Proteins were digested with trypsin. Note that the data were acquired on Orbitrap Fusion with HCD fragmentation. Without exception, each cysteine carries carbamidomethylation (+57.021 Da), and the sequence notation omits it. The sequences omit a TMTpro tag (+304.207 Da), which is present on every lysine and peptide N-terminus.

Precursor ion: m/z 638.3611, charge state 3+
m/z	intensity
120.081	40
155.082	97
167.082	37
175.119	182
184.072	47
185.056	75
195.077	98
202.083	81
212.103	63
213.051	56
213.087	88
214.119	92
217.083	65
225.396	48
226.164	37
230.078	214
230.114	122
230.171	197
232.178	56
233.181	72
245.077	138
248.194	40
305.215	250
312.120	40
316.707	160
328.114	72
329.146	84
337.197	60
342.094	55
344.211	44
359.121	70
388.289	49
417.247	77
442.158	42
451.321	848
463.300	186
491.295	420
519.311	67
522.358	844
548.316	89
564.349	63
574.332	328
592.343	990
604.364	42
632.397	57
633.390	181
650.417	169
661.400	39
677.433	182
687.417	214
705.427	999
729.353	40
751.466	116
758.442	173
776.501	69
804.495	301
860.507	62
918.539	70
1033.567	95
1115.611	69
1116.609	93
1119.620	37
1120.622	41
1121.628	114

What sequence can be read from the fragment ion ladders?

The precursor, m/z 638.3611 with charge state 3+, has neutral mass 1912.061 Da.

With water plus a proton (19.018) as the starting point, the y ladder from the C-terminus reads:
y1 451.321: +432.303 = K(+304.21)
y2 522.358: +71.037 = A
y3 650.417: +128.059 = Q
y4 751.466: +101.049 = T
Last y ion to whole peptide (MH+): 1161.60 = a gap (residues unknown)

b series from the N-terminal end, starting value H+ (1.007):
b1 491.295: +490.288 = W with the terminal +304.21
b2 592.343: +101.048 = T
b3 705.427: +113.084 = L/I
b4 804.495: +99.068 = V
b5 918.539: +114.044 = N
b6 1033.567: +115.028 = D

Given the precursor mass, the b ion at 1033.567 and the y ion at 751.466 break bonds that are 129.04 apart: E

The peptide that matches is WTLVNDETQAK, with a calculated mass of 1912.055 Da. The mass differences alone cannot distinguish L from I.

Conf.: very strong, 99%
Annotation: 202.08 int. ND-28 | 212.10 int. TQ-18 | 214.12 int. VN | 217.08 int. DE-28 | 226.16 y1(2+) | 230.08 int. ND | 230.11 int. TQ | 245.08 int. DE | 305.22 whole tag | 329.15 int. VND | 359.12 int. NDE | 451.32 y1 | 463.30 a1 | 491.30 b1 | 522.36 y2 | 564.35 a2 | 574.33 b2-18 | 592.34 b2 | 633.39 y3-17 | 650.42 y3 | 677.43 a3 | 687.42 b3-18 | 705.43 b3 | 751.47 y4 | 776.50 a4 | 804.50 b4 | 918.54 b5 | 1033.57 b6